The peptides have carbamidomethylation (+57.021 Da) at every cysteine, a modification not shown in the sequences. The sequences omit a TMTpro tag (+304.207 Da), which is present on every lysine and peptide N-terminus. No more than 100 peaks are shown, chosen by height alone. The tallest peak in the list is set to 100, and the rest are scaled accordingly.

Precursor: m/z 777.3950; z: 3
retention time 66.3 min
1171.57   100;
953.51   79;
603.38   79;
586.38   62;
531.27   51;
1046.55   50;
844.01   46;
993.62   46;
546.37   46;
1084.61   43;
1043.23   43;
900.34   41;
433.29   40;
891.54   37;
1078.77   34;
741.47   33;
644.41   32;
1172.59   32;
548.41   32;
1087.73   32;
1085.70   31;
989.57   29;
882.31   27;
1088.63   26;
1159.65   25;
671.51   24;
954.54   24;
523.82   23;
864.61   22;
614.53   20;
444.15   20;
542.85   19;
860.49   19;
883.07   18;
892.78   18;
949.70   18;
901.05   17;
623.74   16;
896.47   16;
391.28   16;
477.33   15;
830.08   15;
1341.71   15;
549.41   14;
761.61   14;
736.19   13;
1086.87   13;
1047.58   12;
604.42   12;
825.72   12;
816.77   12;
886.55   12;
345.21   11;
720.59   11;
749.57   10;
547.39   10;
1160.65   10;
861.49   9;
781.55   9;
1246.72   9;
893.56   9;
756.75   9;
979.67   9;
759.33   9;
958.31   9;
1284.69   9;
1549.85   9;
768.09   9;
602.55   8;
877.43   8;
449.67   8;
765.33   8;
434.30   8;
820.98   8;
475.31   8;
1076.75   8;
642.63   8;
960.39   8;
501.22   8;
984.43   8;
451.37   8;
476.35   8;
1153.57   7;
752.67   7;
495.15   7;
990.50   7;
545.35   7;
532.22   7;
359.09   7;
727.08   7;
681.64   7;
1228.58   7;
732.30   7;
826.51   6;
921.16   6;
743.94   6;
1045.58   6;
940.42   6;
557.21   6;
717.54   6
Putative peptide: QIGPCEGISMGDHLWVAR (99%)
Monoisotopic mass: 2329.1632 Da
Precursor mass error: -0.0 ppm
Bonds covered: 16 of 17
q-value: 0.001
Organism: Homo sapiens
Labelled peaks: 345.21: y(3), 531.27: y(4), 644.41: y(5), 781.55: y(6), 896.47: y(7), 953.51: y(8), 477.33: y(8)++, 1084.61: y(9), 542.85: y(9)++, 1171.57: y(10), 586.38: y(10)++, 1284.69: y(11), 1341.71: y(12), 671.51: y(12)++, 736.19: y(13)++, 864.61: y(15)++, 949.70: y(17)++, 433.29: b(1), 546.37: b(2), 603.38: b(3), 860.49: b(5), 989.57: b(6), 1046.55: b(7), 1159.65: b(8), 1246.72: b(9), 623.74: b(9)++, 1549.85: b(12), 844.01: b(13)++, 900.34: b(14)++, 993.62: b(15)++, 1043.23: b(16)++, 1078.77: b(17)++, 1153.57: y(10)-H2O, 1228.58: b(9)-H2O, 891.54: b(14)-H2O++, 984.43: b(15)-H2O++, 391.28: y(6)++ or y(10)+++, 434.30: b(1) isotope, 532.22: y(4) isotope, 547.39: b(2) isotope, 604.42: b(3) isotope, 861.49: b(5) isotope, 954.54: y(8) isotope, 990.50: b(6) isotope, 1047.58: b(7) isotope, 1085.70: y(9) isotope, 1160.65: b(8) isotope, 1172.59: y(10) isotope

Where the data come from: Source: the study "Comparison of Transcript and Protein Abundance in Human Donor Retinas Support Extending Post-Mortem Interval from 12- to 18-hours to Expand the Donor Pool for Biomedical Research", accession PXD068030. Sample origin: Homo sapiens. Experimental condition: material: retina (macular punch inferior to fovea); mixed in multiplex: post-mortem interval 12 h and 18 h, 7 donors; fraction: high pH fraction 27% acetonitrile. The proteins had been digested by trypsin. Mass spectrometer: Orbitrap Eclipse. Fragmentation method: CID. Expect fragment mass errors of up to 0.5 m/z.